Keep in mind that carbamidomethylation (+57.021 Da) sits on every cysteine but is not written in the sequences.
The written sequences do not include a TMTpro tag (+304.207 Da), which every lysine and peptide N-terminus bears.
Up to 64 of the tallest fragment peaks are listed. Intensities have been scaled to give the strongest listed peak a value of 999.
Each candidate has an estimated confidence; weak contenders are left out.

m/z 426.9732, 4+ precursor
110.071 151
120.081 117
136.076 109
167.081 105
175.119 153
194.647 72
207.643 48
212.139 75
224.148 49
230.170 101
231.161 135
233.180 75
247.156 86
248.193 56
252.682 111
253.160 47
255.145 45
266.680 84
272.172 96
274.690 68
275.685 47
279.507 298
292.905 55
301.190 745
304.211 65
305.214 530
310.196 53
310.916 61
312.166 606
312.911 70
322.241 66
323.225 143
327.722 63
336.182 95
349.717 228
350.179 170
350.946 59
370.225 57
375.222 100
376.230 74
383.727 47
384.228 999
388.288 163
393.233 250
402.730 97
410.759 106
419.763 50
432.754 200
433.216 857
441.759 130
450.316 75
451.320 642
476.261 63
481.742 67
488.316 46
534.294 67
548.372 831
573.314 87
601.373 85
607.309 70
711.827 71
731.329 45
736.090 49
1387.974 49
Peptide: RAS[+79.9663]PS[+79.9663]PPPK
Reliability: 99%
Modifications: phosphorylation on S3 and phosphorylation on S5; Calculated mass: 1703.8658 Da; Precursor mass error: -1.2 ppm; Intensity explained: 42%; Bond coverage: 5 of 8; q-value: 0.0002; From protein: Serine/arginine repetitive matrix protein 1 (SRRM1, Q8IYB3); Organism: Homo sapiens; Precursor neutral mass: 1703.864 Da
Peak assignments:
m/z 451.320: y1 +K
m/z 548.372: y2 +P
m/z 274.690: y2(2+)
m/z 231.161: b1(2+) +R
m/z 266.680: b2(2+) +A
m/z 350.179: b3(2+) +S[+79.9663]
m/z 601.373: b3-98
m/z 301.190: b3-98(2+)
m/z 349.717: b4-98(2+)
m/z 433.216: b5-98(2+)
m/z 481.742: b6-98(2+)
m/z 305.214: tag ion

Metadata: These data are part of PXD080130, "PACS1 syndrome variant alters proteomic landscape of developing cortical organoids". The sample derives from Homo sapiens. Sample conditions: material: cortical organoids. enzyme=trypsin. Acquisition details: instrument Orbitrap Fusion Lumos, fragmentation HCD.